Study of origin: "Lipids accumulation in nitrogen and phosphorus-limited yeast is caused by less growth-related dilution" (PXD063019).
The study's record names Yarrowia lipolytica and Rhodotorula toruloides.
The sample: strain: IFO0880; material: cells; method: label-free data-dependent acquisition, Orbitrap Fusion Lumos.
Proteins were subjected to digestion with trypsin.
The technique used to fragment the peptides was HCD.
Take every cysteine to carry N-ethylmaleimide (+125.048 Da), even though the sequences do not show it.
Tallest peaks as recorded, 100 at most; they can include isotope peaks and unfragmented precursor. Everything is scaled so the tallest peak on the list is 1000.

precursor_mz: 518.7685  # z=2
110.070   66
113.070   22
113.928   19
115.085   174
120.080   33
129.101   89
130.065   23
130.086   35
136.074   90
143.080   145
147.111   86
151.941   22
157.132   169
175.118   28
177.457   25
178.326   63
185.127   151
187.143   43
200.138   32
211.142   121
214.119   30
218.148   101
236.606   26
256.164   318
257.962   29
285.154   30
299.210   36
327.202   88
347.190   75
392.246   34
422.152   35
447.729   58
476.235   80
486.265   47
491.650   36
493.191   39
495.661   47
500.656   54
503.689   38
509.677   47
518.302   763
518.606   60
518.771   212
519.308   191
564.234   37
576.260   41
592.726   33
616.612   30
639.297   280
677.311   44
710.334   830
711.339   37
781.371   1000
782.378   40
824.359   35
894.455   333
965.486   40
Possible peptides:
#1 AALAAYEEAK | near certain
Molecular formula: C46H73N11O16; Precursor error: -1.2 ppm; Cleavages seen: 9 of 9; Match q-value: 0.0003; Neutral mass: 1035.522 Da
Annotated peaks: y1+ +K = 147.111, y2+ +A = 218.148, y3+ +E = 347.190, y4+ +E = 476.235, y5+ +Y = 639.297, y6+ +A = 710.334, y7+ +A = 781.371, y8+ +L = 894.455, y8++ = 447.729, y9+ +A = 965.486, b2+ +AA = 143.080, b3+ +L = 256.164, b4+ +A = 327.202, y1-H2O+ = 129.101, y1-NH3+ = 130.086, y2-H2O+ = 200.138, a2+ = 115.085, int. AL-CO = 157.132, int. AL = 185.127, int. YEE = 422.152, int. AYEE = 493.191, immonium Y = 136.074, y6+ isotope = 711.339, y7+ isotope = 782.378